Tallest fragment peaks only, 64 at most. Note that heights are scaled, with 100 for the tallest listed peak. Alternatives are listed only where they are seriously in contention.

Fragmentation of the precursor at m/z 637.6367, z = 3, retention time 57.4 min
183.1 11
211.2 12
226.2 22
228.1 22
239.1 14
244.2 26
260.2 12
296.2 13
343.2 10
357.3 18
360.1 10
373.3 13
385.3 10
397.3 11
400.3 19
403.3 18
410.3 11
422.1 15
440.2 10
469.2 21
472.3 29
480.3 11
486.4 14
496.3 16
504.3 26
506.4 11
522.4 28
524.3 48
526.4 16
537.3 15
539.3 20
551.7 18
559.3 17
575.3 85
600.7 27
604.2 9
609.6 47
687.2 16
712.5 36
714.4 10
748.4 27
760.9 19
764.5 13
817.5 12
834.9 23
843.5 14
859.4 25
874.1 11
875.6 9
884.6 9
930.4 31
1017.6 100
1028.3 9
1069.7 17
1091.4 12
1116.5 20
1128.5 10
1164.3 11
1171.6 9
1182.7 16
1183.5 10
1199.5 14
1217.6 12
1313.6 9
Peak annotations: 244.2 y(2) | 504.3 y(4) | 575.3 y(5) | 712.5 y(6) | 843.5 y(7) | 930.4 y(8) | 1017.6 y(9) | 1116.5 y(10) | 1217.6 y(11) | 609.6 y(11)^2+ | 228.1 b(2) | 1199.5 b(11) | 226.2 y(2)-H2O | 539.3 b(5)-H2O | 874.1 b(16)-H2O^2+
Likeliest peptide: LNQSNHTVSSMHAEMPK [secure]
PTMs: none | Calculated monoisotopic mass: 1909.8775 Da | Precursor mass error: +5.6 ppm | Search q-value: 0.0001 | From protein: Probable eukaryotic initiation factor 4A (CGC20_4560, A0A3S5H4X0) | Position in protein: 287-303 | Species: Leishmania donovani | Residues the ladder does not order: L1-N2, Q3-H6, E14-M15, P16-K17

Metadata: organism=Leishmania donovani. Conditions of this sample: strain: HU3; material: promastigote cells; time: mid-logarithmic growth phase; medium: RPMI with 10% fetal bovine serum and hemin. The digest was prepared with trypsin. The mass spectrometer was LTQ Orbitrap Velos. Low-resolution MS/MS; allow 0.5 m/z on fragment masses.